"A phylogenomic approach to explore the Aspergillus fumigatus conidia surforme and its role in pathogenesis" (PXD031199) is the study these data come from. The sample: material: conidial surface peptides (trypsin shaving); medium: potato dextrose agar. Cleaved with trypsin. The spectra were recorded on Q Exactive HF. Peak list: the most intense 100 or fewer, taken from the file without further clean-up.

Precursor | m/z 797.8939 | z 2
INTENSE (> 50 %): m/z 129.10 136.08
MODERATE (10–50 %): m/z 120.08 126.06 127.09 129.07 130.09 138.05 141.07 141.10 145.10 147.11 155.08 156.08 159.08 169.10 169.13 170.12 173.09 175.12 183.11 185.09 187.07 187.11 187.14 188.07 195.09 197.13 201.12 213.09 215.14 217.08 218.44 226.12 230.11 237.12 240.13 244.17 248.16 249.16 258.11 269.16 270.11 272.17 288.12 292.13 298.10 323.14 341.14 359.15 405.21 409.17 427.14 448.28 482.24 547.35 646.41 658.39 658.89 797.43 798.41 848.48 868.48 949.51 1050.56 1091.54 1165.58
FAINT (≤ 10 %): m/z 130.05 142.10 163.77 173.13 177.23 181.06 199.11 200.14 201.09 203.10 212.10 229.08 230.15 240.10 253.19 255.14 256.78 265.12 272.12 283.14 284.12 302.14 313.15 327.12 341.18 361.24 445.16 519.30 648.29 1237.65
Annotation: 147.11: y1 +K, 248.16: y2 +T, 361.24: y3 +L, 448.28: y4 +S, 547.35: y5 +V, 646.41: y6 +V, 848.48: y8 +SD, 949.51: y9 +T, 1050.56: y10 +T, 1165.58: y11 +D, 187.07: b2 +AD, 258.11: b3 +A, 359.15: b4 +T, 129.10: y1-H2O, 130.09: y1-NH3, 230.15: y2-H2O, 240.10: b3-H2O, 341.14: b4-H2O, 159.08: a2, 230.11: a3, 270.11: int(DAT-H2O), 288.12: int(DAT), 188.07: b2 M+1
Peptide call: ADATADTTSDVVSLTK (prob. 0.99)
Chemical formula: C65H111N17O29
Calculated mass: 1593.7734 Da
Precursor error: -0.1 ppm
Bonds covered: 13 of 15
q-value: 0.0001
Precursor neutral mass: 1593.773 Da
Specificity: one end was not made by the enzyme